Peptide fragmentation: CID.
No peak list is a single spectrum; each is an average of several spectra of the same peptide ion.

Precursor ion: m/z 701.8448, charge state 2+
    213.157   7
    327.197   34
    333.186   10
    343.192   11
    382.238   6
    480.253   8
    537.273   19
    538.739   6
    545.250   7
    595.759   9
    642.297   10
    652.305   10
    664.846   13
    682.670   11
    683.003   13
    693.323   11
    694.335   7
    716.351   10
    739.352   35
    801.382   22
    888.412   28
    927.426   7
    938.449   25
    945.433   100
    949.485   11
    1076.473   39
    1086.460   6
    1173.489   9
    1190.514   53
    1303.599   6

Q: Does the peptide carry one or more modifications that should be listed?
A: No, nothing to report.

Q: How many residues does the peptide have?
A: Its length is 12 residues.

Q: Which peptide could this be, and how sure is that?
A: VLNMGSTYGFWK [99%]

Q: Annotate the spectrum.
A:
* 333.19 = y2
* 480.25 = y3
* 537.27 = y4
* 801.38 = y6
* 888.41 = y7
* 945.43 = y8
* 1076.47 = y9
* 538.74 = y9 2+
* 1190.51 = y10
* 595.76 = y10 2+
* 1303.60 = y11
* 652.31 = y11 2+
* 213.16 = b2
* 327.20 = b3
* 927.43 = y8-H2O
* 1173.49 = y10-NH3
* 693.32 = parent-NH3 2+

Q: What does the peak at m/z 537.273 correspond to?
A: The peak at m/z 537.273 belongs to y4, i.e. the last 4 residues (GFWK), charge 1+.

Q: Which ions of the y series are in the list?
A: y2, y3, y4, y6, y7, y8, y9, y10 and y11.

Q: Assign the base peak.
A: For m/z 945.433, the assignment is y8: the last 8 residues (GSTYGFWK), charge 1+.

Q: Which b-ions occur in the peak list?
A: b2 and b3.